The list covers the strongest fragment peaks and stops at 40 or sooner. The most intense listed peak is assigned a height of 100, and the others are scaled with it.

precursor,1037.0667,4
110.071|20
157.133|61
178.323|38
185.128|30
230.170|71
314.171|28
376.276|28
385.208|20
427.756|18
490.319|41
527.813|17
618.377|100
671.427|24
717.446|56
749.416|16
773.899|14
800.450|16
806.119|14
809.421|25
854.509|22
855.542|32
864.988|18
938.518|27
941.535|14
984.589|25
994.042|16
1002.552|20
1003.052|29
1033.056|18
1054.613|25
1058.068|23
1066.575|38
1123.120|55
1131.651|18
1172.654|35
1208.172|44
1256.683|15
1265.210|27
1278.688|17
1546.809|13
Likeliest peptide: AIEALK(+229.16)EFNEDGALAVLQQFK(+229.16)DSDLSHVQNK(+229.16) [0.99]
PTMs: a TMT 6/10/11-plex tag on K6, a TMT 6/10/11-plex tag on K21 and a TMT 6/10/11-plex tag on K31; Formula: C176[13C]12H301N44[15N]3O57; Theoretical neutral mass: 4144.2413 Da; Backbone bonds with an ion: 23 of 30; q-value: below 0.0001; Protein match: Heterogeneous nuclear ribonucleoprotein Q (SYNCRIP, O60506); Position in protein: 61-91; Taxon: Homo sapiens; Neutral mass: 4144.238 Da; Stretches of unproven order: A1-I2, L5-K6, N9-G12, K21-D22, S23-D24
Annotated peaks:
110.071  imm. H
157.133  a2
185.128  b2
230.170  tag ion
314.171  b3
376.276  y1
385.208  b4
427.756  y5++
490.319  y2
527.813  y7++
618.377  y3
671.427  int. EALK(+229.16)
717.446  y4
773.899  b12++
809.421  b13++
854.509  y5
855.542  b6
864.988  y11++
938.518  y12++
941.535  y6
984.589  b7
994.042  y13-NH3++
1002.552  y13++
1003.052  y13++ isotope
1054.613  y7
1058.068  y14-NH3++
1066.575  y14++
1123.120  y15++
1131.651  b8
1172.654  y16++
1208.172  y17++
1256.683  y9
1546.809  b12

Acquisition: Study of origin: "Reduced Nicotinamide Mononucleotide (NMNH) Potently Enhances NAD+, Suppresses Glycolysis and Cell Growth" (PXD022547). Sample species: Homo sapiens. Recorded for this sample: material: cultured cells. Proteins were proteolysed with trypsin. Tandem mass spectra were obtained on Orbitrap Fusion Lumos by means of HCD fragmentation.